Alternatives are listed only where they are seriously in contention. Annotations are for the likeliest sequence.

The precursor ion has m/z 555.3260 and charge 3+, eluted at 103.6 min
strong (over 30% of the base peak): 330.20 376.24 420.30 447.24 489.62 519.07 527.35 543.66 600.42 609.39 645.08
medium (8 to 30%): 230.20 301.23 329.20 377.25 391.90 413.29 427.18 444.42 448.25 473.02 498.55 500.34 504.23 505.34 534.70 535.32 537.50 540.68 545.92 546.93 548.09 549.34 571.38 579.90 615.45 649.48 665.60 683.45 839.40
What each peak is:
y1 +K(+229.16)	376.24
y2 +A	447.24
y4 +SM	665.60
y5(2+) +C(+57.02)	413.29
y7(2+) +GI	498.55
y8(2+) +V	548.09
b6	839.40
b6(2+)	420.30
b7(2+) +C(+57.02)	500.34
b8(2+) +S	543.66
b9(2+) +M	609.39
b10(2+) +A	645.08
b9-18(2+)	600.42
a1	330.20
p-18(3+)	549.34
y1 iso1	377.25
y2 iso1	448.25
Sequence: (+229.16)-QIVVGIC(+57.02)SMAK(+229.16)
Confidence in the match: 99%
Molecular formula: C67[13C]8H132N16[15N]2O19S2
Intensity explained: 58%
Cleavages seen: 7 of 10
From protein: Inositol hexakisphosphate and diphosphoinositol-pentakisphosphate kinase 2 (PPIP5K2, O43314)
Stretches of unproven order: Q1-V3, G5-I6

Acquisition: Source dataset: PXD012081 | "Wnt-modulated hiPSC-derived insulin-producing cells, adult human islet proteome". The sample under study is from Homo sapiens. Conditions of this sample: run type: fraction series; material: hiPSC-derived pancreatic endocrine cells and adult pancreatic islets (mixed in TMT pool); extract: basic pH reversed-phase peptide fraction. The digesting enzyme was trypsin. Recorded with CID fragmentation (instrument: Orbitrap Fusion). The fragment scans are low resolution (about ±0.5 m/z).